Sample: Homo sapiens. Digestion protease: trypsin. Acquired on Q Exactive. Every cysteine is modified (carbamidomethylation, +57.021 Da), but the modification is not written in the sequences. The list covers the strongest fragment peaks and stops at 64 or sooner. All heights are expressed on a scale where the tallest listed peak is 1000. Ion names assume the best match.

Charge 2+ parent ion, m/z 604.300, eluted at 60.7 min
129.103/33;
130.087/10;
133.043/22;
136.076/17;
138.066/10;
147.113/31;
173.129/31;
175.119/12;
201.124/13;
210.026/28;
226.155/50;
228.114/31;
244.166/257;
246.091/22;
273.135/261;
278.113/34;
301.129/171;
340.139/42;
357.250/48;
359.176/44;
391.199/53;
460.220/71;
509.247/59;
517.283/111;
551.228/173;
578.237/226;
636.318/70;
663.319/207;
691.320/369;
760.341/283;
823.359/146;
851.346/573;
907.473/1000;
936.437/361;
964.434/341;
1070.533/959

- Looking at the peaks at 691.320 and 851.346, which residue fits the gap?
  Measured gap 160.026 versus residue mass 160.031: a match to cysteine (C) with carbamidomethylation.

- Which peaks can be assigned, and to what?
  147.113 (y1 +K) | 244.166 (y2 +P) | 357.250 (y3 +L) | 517.283 (y4 +C) | 907.473 (y8) | 1070.533 (y9 +Y) | 301.129 (b2 +HY) | 578.237 (b5 +GGY) | 691.320 (b6 +L) | 851.346 (b7 +C) | 964.434 (b8 +L) | 129.103 (y1-H2O) | 130.087 (y1-NH3) | 226.155 (y2-H2O) | 340.139 (b3-H2O) | 273.135 (a2) | 823.359 (a7) | 936.437 (a8) | 278.113 (internal YGG) | 391.199 (internal GGYL) | 133.043 (imm C(cam)) | 136.076 (imm Y)

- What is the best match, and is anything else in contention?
  HYGGYLCLPK
Confidence in the match: very high, 99%
Alternatives: none

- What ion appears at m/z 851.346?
  The signal at m/z 851.346 corresponds to b7, namely the first 7 residues (HYGGYLC), charge 1+.

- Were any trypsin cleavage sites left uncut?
  Count: 0.

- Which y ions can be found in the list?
  y1, y2, y3, y4, y8 and y9.

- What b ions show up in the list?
  b2, b5, b6, b7 and b8.